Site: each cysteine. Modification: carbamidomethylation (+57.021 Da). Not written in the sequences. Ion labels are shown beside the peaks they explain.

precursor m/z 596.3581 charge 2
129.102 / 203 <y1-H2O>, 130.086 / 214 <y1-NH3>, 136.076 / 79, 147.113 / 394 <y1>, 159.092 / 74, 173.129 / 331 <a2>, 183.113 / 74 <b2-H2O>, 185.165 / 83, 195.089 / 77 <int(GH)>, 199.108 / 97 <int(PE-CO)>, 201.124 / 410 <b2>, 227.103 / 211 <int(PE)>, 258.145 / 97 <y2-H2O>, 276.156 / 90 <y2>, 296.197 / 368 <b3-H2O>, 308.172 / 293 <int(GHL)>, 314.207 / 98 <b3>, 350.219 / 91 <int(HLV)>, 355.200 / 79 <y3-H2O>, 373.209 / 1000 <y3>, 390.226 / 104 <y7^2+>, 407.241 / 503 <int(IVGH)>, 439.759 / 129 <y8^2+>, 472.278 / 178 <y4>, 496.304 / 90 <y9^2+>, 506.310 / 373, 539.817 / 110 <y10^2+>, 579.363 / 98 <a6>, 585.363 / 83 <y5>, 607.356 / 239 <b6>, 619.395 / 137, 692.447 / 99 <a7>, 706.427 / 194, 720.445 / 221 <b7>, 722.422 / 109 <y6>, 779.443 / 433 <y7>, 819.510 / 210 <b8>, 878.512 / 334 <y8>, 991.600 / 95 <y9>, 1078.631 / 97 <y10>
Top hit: LSIVGHLVPEK (confidence 99%)
Modifications: none
Molecular formula: C55H94N14O15
Monoisotopic mass: 1190.7023 Da
Error: -0.6 ppm
Bonds covered: 10 of 10
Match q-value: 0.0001
Measured neutral mass: 1190.702 Da
Residues whose order the peaks leave open: none

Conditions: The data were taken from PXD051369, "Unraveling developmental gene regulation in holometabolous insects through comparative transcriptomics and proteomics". The sample is from Bombyx mori. Sample conditions: material: whole animal; time: egg, freshly laid (white); stage: egg. Protease: trypsin. The fragmentation method was HCD, and the measurements were made on Orbitrap Exploris 480.